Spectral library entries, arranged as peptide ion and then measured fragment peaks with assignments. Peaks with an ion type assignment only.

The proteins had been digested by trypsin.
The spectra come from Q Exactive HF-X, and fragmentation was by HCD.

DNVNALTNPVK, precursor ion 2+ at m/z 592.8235
129.104 100 y1-H2O
130.088 42 y1-NH3
147.115 87 y1
230.080 91 b2
343.238 29 y3
558.336 21 y5
584.313 35 parent-NH3++
671.417 21 y6
742.454 31 y7
856.501 44 y8
955.571 13 y9
Reliability: 0.99

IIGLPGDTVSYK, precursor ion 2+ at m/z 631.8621
129.104 7 y1-H2O
130.088 2 y1-NH3
136.077 4 Y immonium
143.120 4 internal-IG-CO
147.114 4 y1
171.115 3 internal-IG
199.183 72 a2
201.125 2 internal-TV
227.178 36 b2
270.112 5 internal-PGD
284.200 88 b3
369.290 23 a4
371.160 3 internal-PGDT
397.213 10 y3
397.285 4 b4
433.722 13 y8++
470.232 4 internal-PGDTV
496.285 3 y4
557.263 4 internal-PGDTVS
597.332 7 y5
712.359 2 y6
769.380 6 y7
848.424 5 y8-H2O
866.436 100 y8
979.519 2 y9
1036.543 40 y10
1149.629 3 y11
Reliability: 0.99